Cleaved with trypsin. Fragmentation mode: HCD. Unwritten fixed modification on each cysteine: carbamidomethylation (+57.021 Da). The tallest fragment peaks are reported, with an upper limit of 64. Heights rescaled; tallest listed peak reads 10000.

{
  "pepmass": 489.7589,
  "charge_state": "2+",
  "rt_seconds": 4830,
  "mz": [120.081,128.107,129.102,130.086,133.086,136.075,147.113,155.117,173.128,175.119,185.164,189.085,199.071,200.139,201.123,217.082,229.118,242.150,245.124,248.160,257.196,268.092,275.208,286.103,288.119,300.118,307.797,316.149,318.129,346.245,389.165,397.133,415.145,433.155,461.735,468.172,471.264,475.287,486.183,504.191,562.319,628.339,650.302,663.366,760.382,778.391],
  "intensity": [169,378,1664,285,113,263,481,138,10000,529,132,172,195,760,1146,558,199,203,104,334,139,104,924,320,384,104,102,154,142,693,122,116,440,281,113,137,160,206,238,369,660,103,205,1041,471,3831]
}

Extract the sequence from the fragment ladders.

Charge 2+ and m/z 489.7589 put the neutral mass of the precursor at 977.503 Da.

Starting from water plus a proton (19.018), the y series reads from the C-terminus:
y1 147.113: +128.095 = K
y2 275.208: +128.095 = K
y3 346.245: +71.037 = A
y4 475.287: +129.042 = E
y5 562.319: +87.032 = S
y6 663.366: +101.047 = T
y7 778.391: +115.025 = D
From the last y ion to the whole peptide (MH+): 200.12 = possibly L/I + S, or T + V (order not shown)

Reading the b ions from the N-terminus, with a proton (1.007) as the start:
b2 201.123: +200.116 = possibly L/I + S, or T + V (order not shown)
b3 316.149: +115.026 = D

The steps fix [200.116]DTSEAKK, where a mass stands for residues that they leave open.

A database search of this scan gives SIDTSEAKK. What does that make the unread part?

SI weighs 200.116, for the gap of 200.116.
Whole peptide: calculated 977.503 Da, measured 977.503.

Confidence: confident, 99%
Fragment assignments: y1-18 at 129.102, y1-17 at 130.086, y1 at 147.113, a2 at 173.128, TS internal at 189.085, DT-18 internal at 199.071, AK internal at 200.139, b2 at 201.123, DT internal at 217.082, ID internal at 229.118, y2-18 at 257.196, y2 at 275.208, SEA internal at 288.119, TSE-18 internal at 300.118, b3 at 316.149, TSE internal at 318.129, y3 at 346.245, TSEA internal at 389.165, DTSE internal at 433.155, y4 at 475.287, y5 at 562.319, y6 at 663.366, y7-18 at 760.382, y7 at 778.391